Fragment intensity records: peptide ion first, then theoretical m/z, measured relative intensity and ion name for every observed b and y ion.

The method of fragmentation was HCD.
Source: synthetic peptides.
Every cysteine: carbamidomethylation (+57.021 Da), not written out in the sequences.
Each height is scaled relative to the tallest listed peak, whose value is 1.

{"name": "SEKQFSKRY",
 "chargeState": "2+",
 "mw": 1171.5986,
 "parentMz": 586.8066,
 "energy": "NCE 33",
 "masses": [217.082, 338.182, 345.177, 414.722, 466.277, 473.235, 478.769, 496.270, 543.291, 553.309, 620.304, 700.378, 707.336, 828.436, 835.431, 956.531],
 "heights": [0.11, 0.10, 0.08, 0.04, 0.06, 0.21, 0.79, 0.12, 0.12, 0.34, 0.05, 0.85, 0.01, 1.00, 0.02, 0.32],
 "annotation": ["b_2", "y_2", "b_3", "y_6(2+)", "y_3", "b_4", "y_7(2+)", "b_8(2+)", "y_8(2+)", "y_4", "b_5", "y_5", "b_6", "y_6", "b_7", "y_7"]}

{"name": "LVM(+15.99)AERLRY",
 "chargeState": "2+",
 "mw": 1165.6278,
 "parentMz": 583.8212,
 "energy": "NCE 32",
 "masses": [182.081, 213.160, 304.187, 360.195, 404.227, 477.745, 493.284, 607.367, 807.447],
 "heights": [0.54, 0.33, 0.28, 1.00, 0.15, 0.08, 0.24, 0.09, 0.07],
 "annotation": ["y_1", "b_2", "y_4(2+)", "b_3", "y_6(2+)", "y_7(2+)", "b_8(2+)", "y_4", "y_6"]}

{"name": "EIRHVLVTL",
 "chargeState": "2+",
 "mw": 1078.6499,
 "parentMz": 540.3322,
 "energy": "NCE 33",
 "masses": [132.102, 233.150, 243.134, 268.651, 318.185, 332.218, 374.727, 399.235, 424.261, 445.302, 474.785, 536.294, 635.362, 681.429, 748.446, 837.531, 847.515, 948.562],
 "heights": [0.12, 0.80, 0.02, 0.07, 0.62, 0.04, 1.00, 0.10, 0.33, 0.01, 0.12, 0.50, 0.76, 0.01, 0.80, 0.03, 0.48, 0.04],
 "annotation": ["y_1", "y_2", "b_2", "b_4(2+)", "b_5(2+)", "y_3", "b_6(2+)", "b_3", "b_7(2+)", "y_4", "b_8(2+)", "b_4", "b_5", "y_6", "b_6", "y_7", "b_7", "b_8"]}

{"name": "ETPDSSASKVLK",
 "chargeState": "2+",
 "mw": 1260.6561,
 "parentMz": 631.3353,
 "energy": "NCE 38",
 "masses": [147.113, 231.098, 260.197, 359.265, 410.250, 487.360, 516.290, 574.392, 645.429, 732.461, 819.493, 934.520, 1031.573],
 "heights": [0.56, 0.21, 0.42, 0.20, 0.08, 0.11, 0.67, 0.24, 0.27, 0.34, 1.00, 0.93, 0.50],
 "annotation": ["y_1", "b_2", "y_2", "y_3", "y_8(2+)", "y_4", "y_10(2+)", "y_5", "y_6", "y_7", "y_8", "y_9", "y_10"]}

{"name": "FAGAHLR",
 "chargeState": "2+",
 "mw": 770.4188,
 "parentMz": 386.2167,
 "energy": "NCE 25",
 "masses": [175.119, 219.113, 248.653, 276.134, 277.164, 288.203, 312.682, 425.262, 496.299, 553.320, 624.358],
 "heights": [0.11, 0.19, 0.01, 0.06, 0.29, 0.05, 0.39, 0.14, 0.07, 1.00, 0.46],
 "annotation": ["y_1", "b_2", "y_4(2+)", "b_3", "y_5(2+)", "y_2", "y_6(2+)", "y_3", "y_4", "y_5", "y_6"]}

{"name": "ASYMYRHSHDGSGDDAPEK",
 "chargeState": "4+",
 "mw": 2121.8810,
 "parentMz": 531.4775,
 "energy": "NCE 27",
 "masses": [147.113, 159.076, 187.108, 373.208, 444.245, 464.863, 522.213, 559.272, 560.555, 601.257, 653.275, 655.611, 674.299, 684.622, 696.791, 731.321, 782.815, 840.329, 990.401],
 "heights": [0.07, 0.20, 0.06, 0.43, 0.20, 0.05, 0.11, 0.15, 0.18, 0.23, 0.05, 0.97, 0.06, 1.00, 0.05, 0.11, 0.09, 0.37, 0.06],
 "annotation": ["y_1", "b_2", "y_3(2+)", "y_3", "y_4", "b_12(3+)", "b_14(3+)", "y_5", "b_15(3+)", "y_16(3+)", "b_11(2+)", "y_17(3+)", "y_6", "y_18(3+)", "b_12(2+)", "y_7", "b_14(2+)", "b_15(2+)", "y_10"]}

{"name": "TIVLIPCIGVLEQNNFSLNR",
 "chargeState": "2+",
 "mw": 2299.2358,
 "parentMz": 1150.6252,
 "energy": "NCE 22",
 "masses": [175.119, 215.139, 314.207, 427.292, 489.278, 540.376, 864.432, 880.941, 910.543, 937.483, 992.491, 994.025, 1043.559, 1121.533, 1234.617, 1390.707, 1760.875, 1873.959],
 "heights": [0.03, 0.02, 0.12, 0.45, 0.02, 0.39, 0.02, 0.74, 0.06, 0.11, 0.03, 0.08, 0.06, 0.05, 0.08, 0.13, 1.00, 0.06],
 "annotation": ["y_1", "b_2", "b_3", "b_4", "y_4", "b_5", "y_7", "y_15(2+)", "b_8", "y_16(2+)", "y_8", "y_17(2+)", "y_18(2+)", "y_9", "y_10", "y_12", "y_15", "y_16"]}

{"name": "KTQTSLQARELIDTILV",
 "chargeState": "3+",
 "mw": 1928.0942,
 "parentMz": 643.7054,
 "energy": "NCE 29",
 "masses": [118.086, 230.150, 231.170, 358.208, 394.219, 546.288, 572.309, 628.852, 659.372, 685.394, 742.907, 787.431, 793.431, 849.973, 850.483, 906.515],
 "heights": [0.11, 0.01, 0.40, 0.01, 0.01, 0.01, 0.01, 0.09, 0.01, 0.14, 0.28, 0.01, 1.00, 0.80, 0.58, 0.13],
 "annotation": ["y_1", "b_2", "y_2", "b_3", "b_7(2+)", "b_5", "b_10(2+)", "b_11(2+)", "b_6", "b_12(2+)", "b_13(2+)", "b_7", "b_14(2+)", "b_15(2+)", "y_15(2+)", "b_16(2+)"]}

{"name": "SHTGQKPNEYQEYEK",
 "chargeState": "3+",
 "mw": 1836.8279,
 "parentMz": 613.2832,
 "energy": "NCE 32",
 "masses": [147.113, 225.098, 276.155, 326.146, 383.167, 439.219, 490.233, 511.226, 568.261, 571.765, 600.264, 635.794, 639.321, 664.312, 696.320, 700.315, 756.852, 781.847, 807.376, 846.368, 859.383, 979.459, 988.426, 1102.469, 1199.521, 1327.616],
 "heights": [0.18, 1.00, 0.08, 0.15, 0.02, 0.11, 0.02, 0.06, 0.05, 0.03, 0.10, 0.04, 0.04, 0.08, 0.05, 0.10, 0.14, 0.02, 0.44, 0.01, 0.10, 0.01, 0.05, 0.05, 0.28, 0.03],
 "annotation": ["y_1", "b_2", "y_2", "b_3", "b_4", "y_3", "b_9(2+)", "b_5", "y_4", "b_10(2+)", "y_9(2+)", "b_11(2+)", "b_6", "y_10(2+)", "y_5", "b_12(2+)", "y_12(2+)", "b_13(2+)", "y_13(2+)", "b_14(2+)", "y_6", "b_9", "y_7", "y_8", "y_9", "y_10"]}

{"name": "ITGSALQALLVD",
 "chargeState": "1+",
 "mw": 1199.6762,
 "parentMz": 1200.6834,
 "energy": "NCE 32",
 "masses": [215.139, 233.113, 272.160, 346.197, 359.193, 430.230, 543.314, 671.372, 742.409, 855.493, 968.578],
 "heights": [0.11, 0.04, 0.08, 0.02, 0.07, 0.82, 0.34, 0.29, 1.00, 0.48, 0.07],
 "annotation": ["b_2", "y_2", "b_3", "y_3", "b_4", "b_5", "b_6", "b_7", "b_8", "b_9", "b_10"]}

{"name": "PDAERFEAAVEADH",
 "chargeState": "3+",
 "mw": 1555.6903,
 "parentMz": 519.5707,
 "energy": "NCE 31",
 "masses": [156.077, 213.087, 271.104, 284.124, 285.630, 321.148, 342.141, 358.672, 413.167, 423.193, 458.712, 471.183, 494.230, 494.722, 543.764, 570.252, 572.773, 608.286, 637.294, 641.289, 672.813, 701.318, 712.326, 716.336, 730.326, 845.379, 916.416, 987.453, 1086.521],
 "heights": [0.90, 0.18, 0.22, 0.03, 0.05, 0.01, 0.17, 0.02, 0.01, 0.19, 0.24, 0.25, 0.19, 0.09, 0.05, 0.16, 0.05, 0.05, 0.08, 0.09, 0.56, 0.03, 0.09, 0.01, 1.00, 0.07, 0.06, 0.16, 0.05],
 "annotation": ["y_1", "b_2", "y_2", "b_3", "y_5(2+)", "y_6(2+)", "y_3", "b_6(2+)", "b_4", "b_7(2+)", "b_8(2+)", "y_4", "b_9(2+)", "y_9(2+)", "b_10(2+)", "y_5", "y_10(2+)", "b_11(2+)", "y_11(2+)", "y_6", "y_12(2+)", "b_13(2+)", "y_7", "b_6", "y_13(2+)", "b_7", "b_8", "b_9", "b_10"]}

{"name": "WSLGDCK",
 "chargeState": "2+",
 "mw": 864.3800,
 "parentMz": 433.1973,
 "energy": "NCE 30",
 "masses": [147.113, 274.119, 296.642, 307.143, 422.170, 479.192, 559.251, 592.276, 679.308],
 "heights": [0.16, 0.18, 0.01, 0.91, 0.10, 0.72, 0.02, 0.75, 1.00],
 "annotation": ["y_1", "b_2", "y_5(2+)", "y_2", "y_3", "y_4", "b_5", "y_5", "y_6"]}

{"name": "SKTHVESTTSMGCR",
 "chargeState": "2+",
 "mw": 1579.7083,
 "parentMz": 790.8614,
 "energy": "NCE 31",
 "masses": [175.119, 216.134, 392.171, 454.241, 523.212, 553.309, 610.244, 632.774, 682.352, 683.298, 711.291, 747.345, 812.339, 870.432, 899.371, 1028.414, 1058.511, 1127.482, 1264.541, 1365.589],
 "heights": [0.14, 0.14, 0.08, 0.18, 0.08, 0.35, 0.09, 0.51, 0.07, 0.33, 0.09, 0.07, 0.13, 0.06, 0.41, 1.00, 0.06, 0.71, 0.22, 0.10],
 "annotation": ["y_1", "b_2", "y_3", "b_4", "y_4", "b_5", "y_5", "y_11(2+)", "b_6", "y_12(2+)", "y_6", "y_13(2+)", "y_7", "b_8", "y_8", "y_9", "b_10", "y_10", "y_11", "y_12"]}